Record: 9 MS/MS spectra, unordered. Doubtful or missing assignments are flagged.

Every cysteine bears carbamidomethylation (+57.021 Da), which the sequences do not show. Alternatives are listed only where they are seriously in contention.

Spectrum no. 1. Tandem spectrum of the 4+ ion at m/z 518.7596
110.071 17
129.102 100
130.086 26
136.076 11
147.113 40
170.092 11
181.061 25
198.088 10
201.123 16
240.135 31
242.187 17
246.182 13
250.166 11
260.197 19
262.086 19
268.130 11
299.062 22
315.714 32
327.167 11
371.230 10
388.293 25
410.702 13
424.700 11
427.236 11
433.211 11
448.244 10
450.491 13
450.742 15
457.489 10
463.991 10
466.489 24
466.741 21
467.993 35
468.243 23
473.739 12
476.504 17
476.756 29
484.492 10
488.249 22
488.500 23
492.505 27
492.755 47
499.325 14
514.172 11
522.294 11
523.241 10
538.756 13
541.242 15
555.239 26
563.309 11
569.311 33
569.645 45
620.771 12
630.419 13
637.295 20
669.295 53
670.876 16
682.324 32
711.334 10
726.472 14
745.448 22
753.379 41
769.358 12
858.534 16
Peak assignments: no ion series assigned
Best candidate: unidentified
Neutral mass: 2071.009 Da

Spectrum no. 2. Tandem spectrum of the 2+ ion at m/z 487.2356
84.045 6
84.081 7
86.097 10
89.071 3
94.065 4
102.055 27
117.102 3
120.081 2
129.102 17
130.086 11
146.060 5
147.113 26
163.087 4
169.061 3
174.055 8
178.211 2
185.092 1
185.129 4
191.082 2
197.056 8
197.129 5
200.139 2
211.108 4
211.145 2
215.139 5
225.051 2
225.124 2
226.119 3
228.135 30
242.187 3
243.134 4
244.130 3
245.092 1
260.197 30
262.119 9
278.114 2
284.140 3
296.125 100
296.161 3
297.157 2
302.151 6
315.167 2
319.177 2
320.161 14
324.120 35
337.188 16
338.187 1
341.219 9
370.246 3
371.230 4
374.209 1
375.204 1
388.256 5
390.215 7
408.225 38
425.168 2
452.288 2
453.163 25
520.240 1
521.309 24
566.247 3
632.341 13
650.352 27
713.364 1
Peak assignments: y1 +K (147.113); y2 +L (260.197); y4 +NF (521.309); b2 +TL (215.139); y1-H2O (129.102); y1-NH3 (130.086); y2-H2O (242.187); b2-H2O (197.129); int NFL (375.204); imm K-NH3 (84.081); imm L/I (86.097); imm F (120.081)
Best candidate: TLS[+79.9663]ANFLK (medium); alternatively T[+79.9663]LSANFLK (very low)
Localization is not certain.
Neutral mass: 972.457 Da

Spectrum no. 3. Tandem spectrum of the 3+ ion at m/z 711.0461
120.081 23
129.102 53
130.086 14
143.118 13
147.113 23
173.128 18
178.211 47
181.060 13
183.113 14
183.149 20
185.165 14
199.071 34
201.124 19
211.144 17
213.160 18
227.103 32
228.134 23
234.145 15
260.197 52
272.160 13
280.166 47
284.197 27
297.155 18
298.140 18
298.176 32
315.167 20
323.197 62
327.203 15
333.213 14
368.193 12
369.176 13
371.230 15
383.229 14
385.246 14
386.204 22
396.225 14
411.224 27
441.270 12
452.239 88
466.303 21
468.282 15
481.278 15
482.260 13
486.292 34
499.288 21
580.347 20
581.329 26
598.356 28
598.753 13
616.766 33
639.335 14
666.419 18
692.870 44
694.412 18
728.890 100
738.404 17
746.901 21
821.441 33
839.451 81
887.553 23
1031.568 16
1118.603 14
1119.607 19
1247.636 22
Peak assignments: no ion series assigned
Best candidate: no confident match
Neutral mass: 2130.116 Da

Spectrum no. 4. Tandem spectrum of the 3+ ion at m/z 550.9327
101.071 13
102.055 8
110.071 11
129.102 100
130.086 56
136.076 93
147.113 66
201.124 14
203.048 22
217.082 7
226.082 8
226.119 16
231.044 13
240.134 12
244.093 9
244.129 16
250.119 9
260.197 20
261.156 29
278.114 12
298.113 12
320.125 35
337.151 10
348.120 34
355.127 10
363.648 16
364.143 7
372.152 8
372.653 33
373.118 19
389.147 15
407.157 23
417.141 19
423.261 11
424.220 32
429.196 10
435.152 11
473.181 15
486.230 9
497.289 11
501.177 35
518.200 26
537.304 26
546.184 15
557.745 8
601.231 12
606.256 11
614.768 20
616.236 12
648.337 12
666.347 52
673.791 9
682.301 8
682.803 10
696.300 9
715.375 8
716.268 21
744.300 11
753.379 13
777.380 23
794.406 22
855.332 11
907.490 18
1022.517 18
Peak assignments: no ion series assigned
Best candidate: unknown
Neutral mass: 1649.776 Da

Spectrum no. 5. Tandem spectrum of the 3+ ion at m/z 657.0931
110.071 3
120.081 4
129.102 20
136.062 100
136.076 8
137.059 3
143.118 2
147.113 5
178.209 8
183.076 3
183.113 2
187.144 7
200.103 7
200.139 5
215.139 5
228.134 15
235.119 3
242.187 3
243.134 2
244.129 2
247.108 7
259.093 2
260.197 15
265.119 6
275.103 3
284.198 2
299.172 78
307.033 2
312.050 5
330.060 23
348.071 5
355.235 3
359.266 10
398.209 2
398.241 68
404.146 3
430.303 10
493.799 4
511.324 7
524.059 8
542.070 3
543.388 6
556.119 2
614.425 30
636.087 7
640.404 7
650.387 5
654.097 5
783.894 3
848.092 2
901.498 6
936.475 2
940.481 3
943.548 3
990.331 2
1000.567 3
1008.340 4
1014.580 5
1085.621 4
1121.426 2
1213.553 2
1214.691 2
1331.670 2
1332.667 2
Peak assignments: no ion series assigned
Best candidate: not identified
Neutral mass: 1968.257 Da

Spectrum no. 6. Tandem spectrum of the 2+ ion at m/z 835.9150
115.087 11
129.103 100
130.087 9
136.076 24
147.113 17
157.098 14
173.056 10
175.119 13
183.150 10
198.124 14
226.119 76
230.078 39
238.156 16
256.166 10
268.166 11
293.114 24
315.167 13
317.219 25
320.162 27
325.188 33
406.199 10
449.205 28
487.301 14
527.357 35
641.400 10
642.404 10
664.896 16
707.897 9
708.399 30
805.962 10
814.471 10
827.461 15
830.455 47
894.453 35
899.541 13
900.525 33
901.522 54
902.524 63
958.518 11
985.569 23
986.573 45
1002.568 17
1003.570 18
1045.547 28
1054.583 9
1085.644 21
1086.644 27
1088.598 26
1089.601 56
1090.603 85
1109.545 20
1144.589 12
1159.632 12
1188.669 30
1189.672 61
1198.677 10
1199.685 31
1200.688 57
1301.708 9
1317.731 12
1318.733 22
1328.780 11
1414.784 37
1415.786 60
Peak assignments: no ion series assigned
Best candidate: no confident match
Neutral mass: 1669.815 Da

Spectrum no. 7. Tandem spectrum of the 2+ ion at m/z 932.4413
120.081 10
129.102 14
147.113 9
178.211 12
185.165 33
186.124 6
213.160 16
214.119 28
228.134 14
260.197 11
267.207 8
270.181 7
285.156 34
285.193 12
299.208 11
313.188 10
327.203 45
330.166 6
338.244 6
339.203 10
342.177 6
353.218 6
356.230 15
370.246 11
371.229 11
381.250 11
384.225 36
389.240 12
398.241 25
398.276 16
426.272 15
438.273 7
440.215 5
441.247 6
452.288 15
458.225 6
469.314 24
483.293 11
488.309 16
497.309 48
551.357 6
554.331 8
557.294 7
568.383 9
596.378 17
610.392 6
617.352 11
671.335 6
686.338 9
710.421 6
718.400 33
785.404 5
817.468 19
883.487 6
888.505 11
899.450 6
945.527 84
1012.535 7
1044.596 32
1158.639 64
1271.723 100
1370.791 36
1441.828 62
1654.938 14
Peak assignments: no ion series assigned
Best candidate: none found
Neutral mass: 1862.868 Da

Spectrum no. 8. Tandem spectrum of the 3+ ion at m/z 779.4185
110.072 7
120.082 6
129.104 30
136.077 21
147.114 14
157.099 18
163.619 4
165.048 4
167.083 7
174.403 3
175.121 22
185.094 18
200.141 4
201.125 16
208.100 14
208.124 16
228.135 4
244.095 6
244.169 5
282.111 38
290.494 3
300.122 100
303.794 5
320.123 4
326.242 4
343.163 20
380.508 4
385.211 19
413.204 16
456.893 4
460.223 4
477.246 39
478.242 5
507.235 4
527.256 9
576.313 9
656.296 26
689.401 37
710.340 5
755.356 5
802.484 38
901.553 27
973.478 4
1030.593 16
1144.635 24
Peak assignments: no ion series assigned
Best candidate: no reliable match
Neutral mass: 2335.234 Da

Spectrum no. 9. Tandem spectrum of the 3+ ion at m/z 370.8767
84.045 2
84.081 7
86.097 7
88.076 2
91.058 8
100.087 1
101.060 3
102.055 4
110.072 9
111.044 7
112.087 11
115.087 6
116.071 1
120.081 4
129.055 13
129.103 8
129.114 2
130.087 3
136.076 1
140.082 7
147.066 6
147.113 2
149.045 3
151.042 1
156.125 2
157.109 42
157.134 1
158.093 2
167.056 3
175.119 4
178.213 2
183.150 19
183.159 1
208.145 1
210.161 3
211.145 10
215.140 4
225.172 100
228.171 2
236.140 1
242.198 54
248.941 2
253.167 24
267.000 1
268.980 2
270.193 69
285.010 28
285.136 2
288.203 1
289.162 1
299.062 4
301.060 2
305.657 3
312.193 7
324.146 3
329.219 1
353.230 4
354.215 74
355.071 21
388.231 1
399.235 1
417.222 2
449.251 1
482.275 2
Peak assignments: no ion series assigned
Best candidate: no confident match
Neutral mass: 1109.608 Da

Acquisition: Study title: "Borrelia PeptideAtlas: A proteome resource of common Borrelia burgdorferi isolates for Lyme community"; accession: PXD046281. Source organism: Borreliella burgdorferi. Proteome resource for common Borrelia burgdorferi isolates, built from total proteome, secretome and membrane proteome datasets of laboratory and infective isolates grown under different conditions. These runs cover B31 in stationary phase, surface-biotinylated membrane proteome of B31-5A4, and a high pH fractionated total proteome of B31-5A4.